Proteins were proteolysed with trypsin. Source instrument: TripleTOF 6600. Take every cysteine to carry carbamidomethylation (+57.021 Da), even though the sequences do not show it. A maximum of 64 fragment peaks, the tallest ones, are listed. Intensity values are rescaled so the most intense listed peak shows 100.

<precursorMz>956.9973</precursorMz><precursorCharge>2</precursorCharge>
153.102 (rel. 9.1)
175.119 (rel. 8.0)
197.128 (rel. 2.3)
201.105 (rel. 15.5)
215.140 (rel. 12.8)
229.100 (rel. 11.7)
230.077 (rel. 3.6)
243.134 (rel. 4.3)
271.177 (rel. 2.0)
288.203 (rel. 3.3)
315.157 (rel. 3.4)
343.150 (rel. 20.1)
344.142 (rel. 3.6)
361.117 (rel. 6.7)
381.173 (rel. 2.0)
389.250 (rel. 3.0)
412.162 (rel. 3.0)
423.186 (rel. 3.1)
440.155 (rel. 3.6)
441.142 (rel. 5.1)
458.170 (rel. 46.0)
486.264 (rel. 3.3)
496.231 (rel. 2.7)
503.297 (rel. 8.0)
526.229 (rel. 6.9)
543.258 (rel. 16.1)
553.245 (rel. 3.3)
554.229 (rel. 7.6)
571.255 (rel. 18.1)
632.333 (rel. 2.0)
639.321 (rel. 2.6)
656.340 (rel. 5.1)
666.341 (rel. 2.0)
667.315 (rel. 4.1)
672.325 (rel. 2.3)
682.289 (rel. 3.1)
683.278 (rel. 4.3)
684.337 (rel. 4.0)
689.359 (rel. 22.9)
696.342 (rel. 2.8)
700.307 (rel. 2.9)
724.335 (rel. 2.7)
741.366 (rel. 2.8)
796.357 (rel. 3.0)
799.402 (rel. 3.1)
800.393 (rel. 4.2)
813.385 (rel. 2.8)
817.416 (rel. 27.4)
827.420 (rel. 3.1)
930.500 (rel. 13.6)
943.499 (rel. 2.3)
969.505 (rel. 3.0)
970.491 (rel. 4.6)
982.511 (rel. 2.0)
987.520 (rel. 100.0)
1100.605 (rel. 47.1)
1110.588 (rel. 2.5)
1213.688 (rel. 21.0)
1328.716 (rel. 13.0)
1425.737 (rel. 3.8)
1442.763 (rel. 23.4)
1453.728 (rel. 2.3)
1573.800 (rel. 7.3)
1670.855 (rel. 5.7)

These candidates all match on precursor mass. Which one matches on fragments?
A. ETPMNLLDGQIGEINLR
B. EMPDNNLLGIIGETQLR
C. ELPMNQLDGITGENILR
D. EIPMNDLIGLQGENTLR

Selected: D, EIPMNDLIGLQGENTLR.

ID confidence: 99%
Identified fragments:
  175.119 y1
  288.203 y2
  389.250 y3
  503.297 y4
  632.333 y5
  689.359 y6
  817.416 y7
  930.500 y8
  987.520 y9
  1100.605 y10
  1213.688 y11
  1328.716 y12
  1442.763 y13
  1573.800 y14
  1670.855 y15
  243.134 b2
  813.385 b7
  271.177 y2-NH3
  486.264 y4-NH3
  672.325 y6-NH3
  799.402 y7-H2O
  800.393 y7-NH3
  969.505 y9-H2O
  970.491 y9-NH3
  1425.737 y13-NH3
  827.420 y15-NH3^2+
  682.289 b6-H2O
  796.357 b7-NH3
  215.140 a2
  201.105 internal-PM-CO
  229.100 internal-PM
  230.077 internal-ND
  361.117 internal-MND
  458.170 internal-PMND
  571.255 internal-PMNDL
  684.337 internal-PMNDLI